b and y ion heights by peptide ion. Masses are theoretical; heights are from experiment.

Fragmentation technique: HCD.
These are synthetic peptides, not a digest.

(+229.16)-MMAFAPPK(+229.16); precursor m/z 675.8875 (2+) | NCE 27
m=361.211;h=23 b1
m=376.276;h=20 y1
m=473.328;h=9 y2
m=492.251;h=19 b2
m=563.288;h=26 b3
m=570.381;h=100 y3
m=641.418;h=27 y4
m=710.357;h=30 b4
m=781.394;h=61 b5
m=788.487;h=13 y5
m=859.524;h=9 y6
m=878.447;h=2 b6
m=990.564;h=8 y7

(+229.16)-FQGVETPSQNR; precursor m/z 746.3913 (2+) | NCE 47
m=175.119;h=100 y1
m=289.162;h=21 y2
m=377.239;h=86 b1
m=417.220;h=9 y3
m=504.252;h=7 y4
m=505.297;h=51 b2
m=562.319;h=83 b3
m=601.305;h=30 y5
m=661.387;h=43 b4
m=702.353;h=13 y6
m=790.430;h=35 b5
m=831.396;h=4 y7
m=891.477;h=8 b6
m=930.464;h=1 y8
m=987.485;h=5 y9

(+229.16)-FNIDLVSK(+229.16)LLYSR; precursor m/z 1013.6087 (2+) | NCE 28
m=175.119;h=20 y1
m=262.151;h=7 y2
m=377.239;h=36 b1
m=425.214;h=19 y3
m=491.282;h=23 b2
m=538.298;h=10 y4
m=604.366;h=24 b3
m=651.382;h=12 y5
m=654.416;h=55 y9^2+
m=711.930;h=6 y10^2+
m=719.393;h=100 b4
m=744.963;h=7 b9^2+
m=768.472;h=7 y11^2+
m=801.505;h=15 b10^2+
m=825.493;h=14 y12^2+
m=832.477;h=16 b5
m=883.037;h=12 b11^2+
m=926.553;h=21 b12^2+
m=931.545;h=24 b6
m=1008.640;h=7 y6
m=1095.672;h=28 y7
m=1194.741;h=18 y8
m=1307.825;h=83 y9
m=1375.835;h=7 b8
m=1422.852;h=37 y10
m=1488.919;h=8 b9
m=1535.936;h=15 y11
m=1602.003;h=6 b10
m=1649.979;h=26 y12
m=1852.098;h=14 b12

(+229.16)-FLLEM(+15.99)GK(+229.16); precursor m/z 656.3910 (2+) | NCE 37
m=376.276;h=14 y1
m=377.239;h=100 b1
m=433.297;h=47 y2
m=490.323;h=88 b2
m=580.333;h=7 y3
m=603.407;h=57 b3
m=709.375;h=8 y4
m=732.449;h=49 b4
m=822.459;h=6 y5
m=879.485;h=2 b5
m=935.543;h=5 y6

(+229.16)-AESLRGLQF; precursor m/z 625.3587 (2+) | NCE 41
m=166.086;h=21 y1
m=294.145;h=12 y2
m=301.207;h=33 b1
m=393.737;h=38 b5^2+
m=422.248;h=17 b6^2+
m=430.250;h=57 b2
m=478.790;h=17 b7^2+
m=517.282;h=100 b3
m=542.819;h=29 b8^2+
m=620.352;h=12 y5
m=630.366;h=66 b4
m=733.436;h=10 y6
m=820.468;h=50 y7
m=843.489;h=2 b6
m=949.510;h=33 y8
m=956.573;h=5 b7

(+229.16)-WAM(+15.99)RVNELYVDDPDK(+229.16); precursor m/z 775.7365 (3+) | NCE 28
m=294.681;h=1 y3^2+
m=376.276;h=10 y1
m=416.250;h=1 b1
m=566.792;h=2 b7^2+
m=588.355;h=22 y3
m=623.334;h=2 b8^2+
m=703.382;h=5 y4
m=704.866;h=3 b9^2+
m=754.400;h=100 b10^2+
m=811.914;h=6 b11^2+
m=818.409;h=3 y5
m=869.427;h=11 b12^2+
m=917.478;h=1 y6
m=975.467;h=2 b14^2+

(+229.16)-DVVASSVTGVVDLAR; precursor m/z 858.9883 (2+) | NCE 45
m=175.119;h=52 y1
m=246.156;h=7 y2
m=345.197;h=100 b1
m=359.240;h=52 y3
m=444.266;h=43 b2
m=474.267;h=5 y4
m=543.334;h=30 b3
m=573.336;h=2 y5
m=614.371;h=18 b4
m=672.404;h=1 y6
m=701.403;h=13 b5
m=729.425;h=4 y7
m=788.435;h=15 b6
m=830.473;h=2 y8
m=887.504;h=3 b7
m=929.541;h=2 y9
m=988.551;h=3 b8
m=1016.573;h=2 y10
m=1045.573;h=4 b9
m=1103.605;h=3 y11
m=1174.643;h=5 y12
m=1273.711;h=3 y13
m=1372.779;h=3 y14

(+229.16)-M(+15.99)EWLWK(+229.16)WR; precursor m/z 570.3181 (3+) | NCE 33
m=175.119;h=81 y1
m=359.732;h=7 y3^2+
m=361.198;h=9 y2
m=377.206;h=5 b1
m=452.771;h=14 y4^2+
m=506.248;h=29 b2
m=509.313;h=19 y5^2+
m=602.353;h=100 y6^2+
m=666.874;h=49 y7^2+
m=674.878;h=47 b6^2+
m=692.328;h=19 b3
m=718.456;h=8 y3
m=767.918;h=21 b7^2+
m=805.412;h=15 b4
m=904.535;h=8 y4

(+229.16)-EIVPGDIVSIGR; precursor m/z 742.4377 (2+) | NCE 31
m=175.119;h=11 y1
m=232.140;h=5 y2
m=345.224;h=3 y3
m=359.213;h=49 b1
m=432.257;h=5 y4
m=457.259;h=1 y9^2+
m=472.297;h=64 b2
m=531.325;h=4 y5
m=571.365;h=100 b3
m=644.409;h=69 y6
m=725.440;h=2 b5
m=759.436;h=2 y7
m=816.457;h=3 y8
m=840.466;h=40 b6
m=913.510;h=60 y9
m=953.551;h=8 b7
m=1012.579;h=19 y10
m=1052.619;h=5 b8
m=1125.663;h=19 y11
m=1139.651;h=4 b9
m=1309.756;h=3 b11

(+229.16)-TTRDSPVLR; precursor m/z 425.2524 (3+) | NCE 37
m=175.119;h=100 y1
m=242.666;h=17 y4^2+
m=288.203;h=22 y2
m=294.687;h=12 b3^2+
m=331.218;h=13 b1
m=343.695;h=3 y6^2+
m=352.200;h=43 b4^2+
m=387.271;h=27 y3
m=395.716;h=50 b5^2+
m=432.266;h=17 b2
m=444.243;h=14 b6^2+
m=472.270;h=8 y8^2+
m=484.324;h=76 y4
m=493.777;h=43 b7^2+
m=550.319;h=15 b8^2+
m=571.356;h=69 y5
m=686.383;h=77 y6
m=887.478;h=3 b6
m=986.547;h=7 b7

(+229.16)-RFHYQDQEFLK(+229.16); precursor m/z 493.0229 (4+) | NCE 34
m=245.184;h=4 y2^2+
m=335.703;h=4 b3^2+
m=359.521;h=9 b6^3+
m=376.276;h=100 y1
m=386.271;h=2 b1
m=417.235;h=9 b4^2+
m=481.264;h=14 b5^2+
m=489.360;h=72 y2
m=538.777;h=80 b6^2+
m=602.807;h=50 b7^2+
m=636.428;h=23 y3
m=667.328;h=81 b8^2+
m=740.862;h=9 b9^2+
m=765.471;h=3 y4

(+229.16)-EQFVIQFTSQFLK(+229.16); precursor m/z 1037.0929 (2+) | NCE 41
m=359.213;h=60 b1
m=376.276;h=56 y1
m=487.271;h=96 b2
m=489.360;h=24 y2
m=634.340;h=100 b3
m=636.428;h=23 y3
m=733.408;h=87 b4
m=764.487;h=6 y4
m=846.492;h=39 b5
m=851.519;h=12 y5
m=952.567;h=6 y6
m=974.551;h=26 b6
m=1099.635;h=4 y7
m=1121.619;h=6 b7

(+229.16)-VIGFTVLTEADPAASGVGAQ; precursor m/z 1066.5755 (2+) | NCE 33
m=147.076;h=31 y1
m=218.114;h=9 y2
m=275.135;h=17 y3
m=329.239;h=13 b1
m=374.203;h=8 y4
m=431.225;h=10 y5
m=442.323;h=19 b2
m=518.257;h=11 y6
m=589.294;h=6 y7
m=646.413;h=14 b4
m=747.460;h=33 b5
m=757.384;h=17 y9
m=846.529;h=47 b6
m=959.613;h=53 b7
m=1060.660;h=25 b8
m=1189.703;h=21 b9
m=1260.740;h=25 b10
m=1375.767;h=100 b11
m=1543.857;h=8 b13